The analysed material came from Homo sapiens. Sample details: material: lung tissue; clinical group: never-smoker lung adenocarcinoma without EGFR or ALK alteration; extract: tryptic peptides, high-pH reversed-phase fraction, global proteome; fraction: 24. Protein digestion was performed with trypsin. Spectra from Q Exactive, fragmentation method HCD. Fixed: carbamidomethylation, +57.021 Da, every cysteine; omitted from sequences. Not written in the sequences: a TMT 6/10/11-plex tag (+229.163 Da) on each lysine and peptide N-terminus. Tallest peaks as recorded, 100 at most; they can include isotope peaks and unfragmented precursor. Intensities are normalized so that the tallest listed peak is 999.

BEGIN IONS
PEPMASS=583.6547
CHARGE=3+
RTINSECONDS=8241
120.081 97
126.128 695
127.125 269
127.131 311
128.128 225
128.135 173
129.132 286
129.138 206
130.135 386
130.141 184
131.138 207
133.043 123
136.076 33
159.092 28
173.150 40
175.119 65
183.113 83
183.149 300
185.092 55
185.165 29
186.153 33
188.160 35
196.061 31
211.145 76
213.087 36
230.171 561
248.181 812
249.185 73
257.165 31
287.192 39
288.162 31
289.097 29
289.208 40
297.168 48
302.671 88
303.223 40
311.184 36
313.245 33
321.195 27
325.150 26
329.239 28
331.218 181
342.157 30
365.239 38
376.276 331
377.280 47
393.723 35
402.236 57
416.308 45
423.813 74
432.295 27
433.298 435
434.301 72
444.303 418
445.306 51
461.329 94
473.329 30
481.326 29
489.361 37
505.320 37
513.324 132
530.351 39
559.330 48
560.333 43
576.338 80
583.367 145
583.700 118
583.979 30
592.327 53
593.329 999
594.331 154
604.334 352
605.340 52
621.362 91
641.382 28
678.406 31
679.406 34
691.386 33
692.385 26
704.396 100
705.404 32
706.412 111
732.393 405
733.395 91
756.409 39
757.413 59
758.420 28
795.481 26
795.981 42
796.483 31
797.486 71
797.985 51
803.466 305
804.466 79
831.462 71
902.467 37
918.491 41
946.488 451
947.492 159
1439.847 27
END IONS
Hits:
  TLCQVDPICGK, 99%
Mods: only the fixed ones
Elemental formula: C69[13C]8H131N17[15N]2O22S2
Intensity explained: 73%
From protein: Fibrillin-1 (FBN1, P35555)
Protein's organism: Homo sapiens
Observed mass: 1747.942 Da
Order taken from the database: none
Fragment assignments: 376.276 y1 +K, 433.298 y2 +G, 593.329 y3 +C, 297.168 y3++, 706.412 y4 +I, 803.466 y5 +P, 402.236 y5++, 918.491 y6 +D, 331.218 b1 +T, 444.303 b2 +L, 604.334 b3 +C, 732.393 b4 +Q, 831.462 b5 +V, 946.488 b6 +D, 393.723 y5-NH3++, 303.223 a1, 416.308 a2, 576.338 a3, 704.396 a4, 183.149 internal PI-CO, 185.092 internal DP-CO, 211.145 internal PI, 213.087 internal DP, 289.097 internal CQ, 133.043 C(cam) immonium, 230.171 whole tag, 126.128 tag reporter, 127.125 tag reporter, 127.131 tag reporter, 128.128 tag reporter, 128.135 tag reporter, 129.132 tag reporter, 129.138 tag reporter, 130.135 tag reporter, 130.141 tag reporter, 131.138 tag reporter, 377.280 y1 iso1, 434.301 y2 iso1, 445.306 b2 iso1, 594.331 y3 iso1, 605.340 b3 iso1, 705.404 a4 iso1, 733.395 b4 iso1, 804.466 y5 iso1, 947.492 b6 iso1